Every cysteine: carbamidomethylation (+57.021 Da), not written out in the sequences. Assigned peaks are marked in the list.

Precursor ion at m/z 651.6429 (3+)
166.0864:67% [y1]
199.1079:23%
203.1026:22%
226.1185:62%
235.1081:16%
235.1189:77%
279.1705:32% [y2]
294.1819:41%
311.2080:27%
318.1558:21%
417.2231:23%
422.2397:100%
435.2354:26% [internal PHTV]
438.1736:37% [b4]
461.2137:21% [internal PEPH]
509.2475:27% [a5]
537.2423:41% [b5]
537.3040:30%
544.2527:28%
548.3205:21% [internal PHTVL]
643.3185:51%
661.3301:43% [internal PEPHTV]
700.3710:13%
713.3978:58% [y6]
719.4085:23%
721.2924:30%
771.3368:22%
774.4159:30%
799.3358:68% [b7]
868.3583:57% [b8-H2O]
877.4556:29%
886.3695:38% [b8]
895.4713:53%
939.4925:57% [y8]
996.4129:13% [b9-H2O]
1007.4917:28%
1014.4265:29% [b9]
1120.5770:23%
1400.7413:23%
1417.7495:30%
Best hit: GQDHVDFSQPEPHTVLF
Chance of being right: 0.99
Mods: none
Theoretical neutral mass: 1951.9064 Da
Precursor error: +0.2 ppm
Matched intensity: 44%
Bonds covered: 8 of 16
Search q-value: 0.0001
Source protein: Semaphorin-7A (Sema7a, Q9QUR8)
Neutral mass: 1951.907 Da

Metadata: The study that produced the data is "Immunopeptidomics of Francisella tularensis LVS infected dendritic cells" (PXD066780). These peptides were analyzed without prior protease digestion. MS used: Q Exactive.